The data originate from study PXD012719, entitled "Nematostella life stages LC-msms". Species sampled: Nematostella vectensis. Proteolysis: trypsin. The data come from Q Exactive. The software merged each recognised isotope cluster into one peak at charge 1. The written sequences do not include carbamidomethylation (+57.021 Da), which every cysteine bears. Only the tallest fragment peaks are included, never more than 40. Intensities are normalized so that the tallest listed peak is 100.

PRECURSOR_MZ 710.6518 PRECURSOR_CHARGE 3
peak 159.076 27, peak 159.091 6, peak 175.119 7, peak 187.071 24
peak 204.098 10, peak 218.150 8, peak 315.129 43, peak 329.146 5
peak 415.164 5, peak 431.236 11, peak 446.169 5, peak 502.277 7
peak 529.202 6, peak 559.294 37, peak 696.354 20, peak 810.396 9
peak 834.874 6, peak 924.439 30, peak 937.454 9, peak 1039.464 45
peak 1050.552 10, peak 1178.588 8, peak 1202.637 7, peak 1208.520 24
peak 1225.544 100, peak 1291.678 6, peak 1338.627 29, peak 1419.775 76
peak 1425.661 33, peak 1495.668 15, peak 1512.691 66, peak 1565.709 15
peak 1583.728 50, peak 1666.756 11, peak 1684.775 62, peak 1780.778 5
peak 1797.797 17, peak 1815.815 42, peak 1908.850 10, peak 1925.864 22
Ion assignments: 175.119 [y1+], 431.236 [y4+], 502.277 [y5+], 559.294 [y6+], 696.354 [y7+], 810.396 [y8+], 924.439 [y9+], 1039.464 [y10+], 1225.544 [y11+], 1338.627 [y12+], 1425.661 [y13+], 1512.691 [y14+], 1583.728 [y15+], 1684.775 [y16+], 1815.815 [y17+], 187.071 [b2+], 315.129 [b3+], 446.169 [b4+], 1208.520 [y11-NH3+], 1495.668 [y14-NH3+], 1565.709 [y15-H2O+], 1666.756 [y16-H2O+], 1797.797 [y17-H2O+], 1925.864 [y18-H2O+], 529.202 [b5-H2O+], 159.076 [a2+], 159.091 [W immonium]
Suggested sequence: DAQMTASSIWDNNHGAANAR [99%]
Mods: none
Molecular formula: C86H132N30O32S
Calculated mass: 2128.9345 Da
Error: -0.4 ppm
Share of listed intensity explained: 82%
Bonds covered: 16 of 19
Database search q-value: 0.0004
Neutral mass: 2128.934 Da